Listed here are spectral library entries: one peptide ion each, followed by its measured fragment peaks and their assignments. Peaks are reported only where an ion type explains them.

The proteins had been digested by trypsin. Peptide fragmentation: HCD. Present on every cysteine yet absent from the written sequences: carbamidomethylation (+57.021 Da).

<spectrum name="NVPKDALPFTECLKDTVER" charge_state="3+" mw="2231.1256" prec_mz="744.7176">
<m_z>175.12 186.12 214.12 226.16 341.18 428.25 504.28 510.77 525.30 619.31 625.80 641.33 673.68 738.41 747.40 747.87 804.41 839.93 897.45 961.50 1010.02 1020.52 1149.56 1494.72</m_z>
<intensity>117 1000 109 202 136 93 155 109 277 167 89 120 591 101 178 893 140 94 328 138 303 98 116 514</intensity>
<ion>"y1" "a2" "b2" "internal PK" "internal PKD" "internal KDAL" "y4" "y8++" "internal PKDAL" "y5" "y10++" "y16+++" "y17+++" "b7" "y6" "y12++" "y13++" "y14++" "y15++" "y16++" "y17++" "y8" "y9" "y12"</ion>
</spectrum>
Confidence: very high